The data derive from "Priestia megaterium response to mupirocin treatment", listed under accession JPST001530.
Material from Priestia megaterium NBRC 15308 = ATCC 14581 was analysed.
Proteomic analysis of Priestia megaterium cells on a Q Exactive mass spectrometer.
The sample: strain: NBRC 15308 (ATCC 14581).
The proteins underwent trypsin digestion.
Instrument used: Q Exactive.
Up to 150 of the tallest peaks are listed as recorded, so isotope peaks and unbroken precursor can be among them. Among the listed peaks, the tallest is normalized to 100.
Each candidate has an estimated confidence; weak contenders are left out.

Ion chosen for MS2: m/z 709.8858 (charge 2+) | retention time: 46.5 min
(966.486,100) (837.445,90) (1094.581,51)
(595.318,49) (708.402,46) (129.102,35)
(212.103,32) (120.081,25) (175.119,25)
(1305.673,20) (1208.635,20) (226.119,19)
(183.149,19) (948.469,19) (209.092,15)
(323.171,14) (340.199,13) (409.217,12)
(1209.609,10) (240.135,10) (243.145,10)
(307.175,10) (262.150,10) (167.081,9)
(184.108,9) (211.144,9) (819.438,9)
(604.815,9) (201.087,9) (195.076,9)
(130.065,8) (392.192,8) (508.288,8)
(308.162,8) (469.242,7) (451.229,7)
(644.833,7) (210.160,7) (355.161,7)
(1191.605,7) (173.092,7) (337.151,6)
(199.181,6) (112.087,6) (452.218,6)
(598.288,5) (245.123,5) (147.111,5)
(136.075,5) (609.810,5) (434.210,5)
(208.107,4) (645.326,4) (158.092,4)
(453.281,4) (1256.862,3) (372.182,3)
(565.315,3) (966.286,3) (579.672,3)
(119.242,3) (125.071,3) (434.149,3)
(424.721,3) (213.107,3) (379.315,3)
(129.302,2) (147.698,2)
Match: LPNKEELSVFSR
Reliability: 99%
Modified residues: none | Error: +0.4 ppm | Taxon: Priestia megaterium
Matched peaks:
ion	m/z
y1	175.119
y2	262.150
y3	409.217
y4	508.288
y5	595.318
y7	837.445
y8	966.486
y9	1094.581
y10	1208.635
y10^2	604.815
y11	1305.673
b2	211.144
b4	453.281
y1-NH3	158.092
y2-NH3	245.123
y3-NH3	392.192
y7-H2O	819.438
y8-H2O	948.469
y10-NH3	1191.605
y11-NH3^2	644.833
b3-H2O	307.175
b3-NH3	308.162
a2	183.149
internal PN-CO	184.108
internal PN	212.103
internal NK	243.145
internal PNK	340.199
internal PNKE	469.242
R-NH3 immonium	112.087
F immonium	120.081
internal PN M+1	213.107